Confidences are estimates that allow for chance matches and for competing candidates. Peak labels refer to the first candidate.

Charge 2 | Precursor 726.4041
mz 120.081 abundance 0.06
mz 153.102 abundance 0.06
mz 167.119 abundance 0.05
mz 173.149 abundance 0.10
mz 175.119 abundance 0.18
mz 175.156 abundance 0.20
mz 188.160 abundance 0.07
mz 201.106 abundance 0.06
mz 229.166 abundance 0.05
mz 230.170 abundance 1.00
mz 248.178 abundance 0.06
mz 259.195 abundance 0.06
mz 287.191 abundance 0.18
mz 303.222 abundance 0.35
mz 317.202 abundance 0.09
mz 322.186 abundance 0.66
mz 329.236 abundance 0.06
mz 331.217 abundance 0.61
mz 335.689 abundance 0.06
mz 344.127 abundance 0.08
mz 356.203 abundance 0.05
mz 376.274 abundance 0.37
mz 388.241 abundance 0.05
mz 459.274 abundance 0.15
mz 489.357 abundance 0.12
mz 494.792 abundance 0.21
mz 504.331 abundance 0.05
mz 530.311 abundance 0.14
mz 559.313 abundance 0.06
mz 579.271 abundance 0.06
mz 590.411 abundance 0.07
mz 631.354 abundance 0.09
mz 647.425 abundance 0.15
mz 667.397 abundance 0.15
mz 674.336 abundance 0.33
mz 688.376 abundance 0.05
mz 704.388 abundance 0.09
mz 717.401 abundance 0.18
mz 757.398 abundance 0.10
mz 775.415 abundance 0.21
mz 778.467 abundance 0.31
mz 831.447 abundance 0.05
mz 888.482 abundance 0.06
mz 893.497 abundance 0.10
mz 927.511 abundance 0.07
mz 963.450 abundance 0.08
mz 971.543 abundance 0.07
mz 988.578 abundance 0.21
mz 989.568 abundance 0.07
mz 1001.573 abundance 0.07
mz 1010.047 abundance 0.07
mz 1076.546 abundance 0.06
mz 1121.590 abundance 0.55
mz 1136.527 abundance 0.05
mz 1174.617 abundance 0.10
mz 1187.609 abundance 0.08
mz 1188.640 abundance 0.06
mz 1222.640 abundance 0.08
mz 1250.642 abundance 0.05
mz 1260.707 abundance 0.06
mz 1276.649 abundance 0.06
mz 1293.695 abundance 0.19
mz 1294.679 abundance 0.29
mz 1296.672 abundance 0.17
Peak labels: whole tag = 230.170; b1 = 331.217; y8 = 1121.590; y1 = 376.274; a1 = 303.222; b4 = 674.336; y5 = 778.467; parent-H2O^2 = 717.401; y4 = 647.425; y2 = 489.357; y6 = 893.497; internal PMD = 344.127; b7 = 963.450; y3 = 590.411; b8 = 1076.546; b3 = 559.313
Putative peptide: [+229.1629]-TPMDMGTIK[+229.1629]
Certainty: 99%
Next best: none close
Modified residues: a TMT 6/10/11-plex tag on the N-terminus and a TMT 6/10/11-plex tag on K9 | Error: +0.5 ppm | Cleavages seen: 7 of 8 | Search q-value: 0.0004 | Protein's organism: Gallus gallus | Precursor neutral mass: 1450.794 Da | Order taken from the database: P2-M3
Another precursor seems to contribute: [+229.1629]-SAAATGSLLGEPPK[+229.1629]DFR/3 at m/z 725.74, with y1 = 175.119; y2 = 322.186; b2 = 388.241; b3 = 459.274; b4 = 530.311; b7 = 775.415; y6 = 988.578

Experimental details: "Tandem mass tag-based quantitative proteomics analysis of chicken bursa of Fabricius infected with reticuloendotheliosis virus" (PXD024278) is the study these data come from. The biological source of the sample is Gallus gallus. Sample details: strain: specific-pathogen-free chicken; material: bursa of Fabricius; fraction: 5. Proteins were digested with trypsin. Data were collected with HCD fragmentation on Q Exactive Plus.